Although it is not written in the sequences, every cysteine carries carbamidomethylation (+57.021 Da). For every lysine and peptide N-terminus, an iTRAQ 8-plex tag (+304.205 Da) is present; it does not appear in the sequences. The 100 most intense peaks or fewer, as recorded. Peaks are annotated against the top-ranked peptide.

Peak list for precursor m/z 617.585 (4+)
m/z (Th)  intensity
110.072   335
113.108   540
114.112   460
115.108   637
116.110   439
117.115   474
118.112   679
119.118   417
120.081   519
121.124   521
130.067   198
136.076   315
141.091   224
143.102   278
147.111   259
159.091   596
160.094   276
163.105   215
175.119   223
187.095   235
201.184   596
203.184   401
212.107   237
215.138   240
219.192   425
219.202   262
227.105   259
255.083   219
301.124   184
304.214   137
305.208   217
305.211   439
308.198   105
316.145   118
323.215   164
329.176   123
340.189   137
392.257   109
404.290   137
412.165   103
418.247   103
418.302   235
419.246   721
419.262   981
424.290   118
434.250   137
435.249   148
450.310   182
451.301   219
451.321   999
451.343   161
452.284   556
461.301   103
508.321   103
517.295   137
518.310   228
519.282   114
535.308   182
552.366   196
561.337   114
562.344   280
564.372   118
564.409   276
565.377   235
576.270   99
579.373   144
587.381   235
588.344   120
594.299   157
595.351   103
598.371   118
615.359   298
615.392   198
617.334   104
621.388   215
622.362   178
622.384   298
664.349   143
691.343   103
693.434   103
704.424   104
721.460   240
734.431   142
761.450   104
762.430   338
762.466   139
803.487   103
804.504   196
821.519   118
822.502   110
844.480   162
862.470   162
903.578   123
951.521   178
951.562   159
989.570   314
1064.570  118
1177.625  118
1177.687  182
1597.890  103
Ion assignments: y1 +K (451.32); y2 +Q (579.37); y4 +EL (821.52); y6 +NE (1064.57); b1 +N (419.26); b4 +PVF (762.43); b6 +LN (989.57); y2-NH3 (562.34); y4-H2O (803.49); a3 (587.38); immonium W (159.09); intact tag (305.21); reporter (113.11); reporter (114.11); reporter (115.11); reporter (116.11); reporter (117.12); reporter (118.11); reporter (119.12)
Best candidate: NPVFLNWEVNEELQK
Est. probability: 99%
Monoisotopic mass: 2466.3368 Da
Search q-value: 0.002
Precursor neutral mass: 2466.311 Da

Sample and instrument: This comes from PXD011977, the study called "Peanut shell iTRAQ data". Taxon: Arachis hypogaea. Sample conditions: run type: fraction series; material: shell; extract: high-pH reversed-phase peptide fraction; itraq channels: mixed treatment conditions. The proteins had been digested by trypsin. The experiment used TripleTOF 5600 as its mass spectrometer.